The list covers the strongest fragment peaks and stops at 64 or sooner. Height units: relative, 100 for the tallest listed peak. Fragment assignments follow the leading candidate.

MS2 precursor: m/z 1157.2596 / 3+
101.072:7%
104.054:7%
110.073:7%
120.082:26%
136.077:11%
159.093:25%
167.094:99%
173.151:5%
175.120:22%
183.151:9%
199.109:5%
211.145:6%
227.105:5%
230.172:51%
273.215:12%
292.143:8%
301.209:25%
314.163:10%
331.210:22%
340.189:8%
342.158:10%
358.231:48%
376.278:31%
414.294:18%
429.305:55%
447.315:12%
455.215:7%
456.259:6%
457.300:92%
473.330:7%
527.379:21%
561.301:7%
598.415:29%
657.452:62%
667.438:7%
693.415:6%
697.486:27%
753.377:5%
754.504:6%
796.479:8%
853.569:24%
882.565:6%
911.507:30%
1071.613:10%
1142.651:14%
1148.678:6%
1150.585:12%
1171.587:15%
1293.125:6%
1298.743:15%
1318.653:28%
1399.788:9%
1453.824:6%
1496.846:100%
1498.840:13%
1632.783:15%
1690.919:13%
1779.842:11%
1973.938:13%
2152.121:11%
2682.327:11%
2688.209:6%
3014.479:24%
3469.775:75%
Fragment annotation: 101.072 is imm(Q) | 104.054 is imm(M) | 110.073 is imm(H) | 120.082 is imm(F) | 159.093 is imm(W) | 175.120 is y1 | 183.151 is int PL-CO | 199.109 is int PT | 211.145 is int PL | 230.172 is cleaved tag | 273.215 is a1 | 292.143 is int H[Carbamidomethyl]P | 301.209 is b1 | 314.163 is int FH[Carbamidomethyl]-CO | 331.210 is y3 | 340.189 is int PLE | 342.158 is int FH[Carbamidomethyl] | 358.231 is b2 | 429.305 is a3 | 455.215 is int PLED | 457.300 is b3 | 561.301 is y5 | 667.438 is b5 | 796.479 is b6 | 911.507 is b7 | 1071.613 is y11 | 1142.651 is y12 | 1171.587 is b9 | 1298.743 is y14 | 1318.653 is b10 | 1399.788 is y15 | 1496.846 is y16 | 1632.783 is b12 | 1690.919 is y17 | 1779.842 is b13 | 1973.938 is b14 | 2152.121 is y20 | 3469.775 is precursor
Sequences that fit:
1. [TMT6plex]-AGVPLEDMEFWQFH[Carbamidomethyl]PTGVAGAGVLITEGVR (confidence 90%)
Formula: C155[13C]4H242N39[15N]O45S
Error: -3.8 ppm
Organism: Cupriavidus necator

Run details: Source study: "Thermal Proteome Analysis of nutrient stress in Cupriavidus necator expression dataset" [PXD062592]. The material is from Cupriavidus necator H16. Proteins were cut into peptides with trypsin. Data were collected on Q Exactive. Where isotope peaks gave a fragment's charge, it was converted to its singly charged m/z.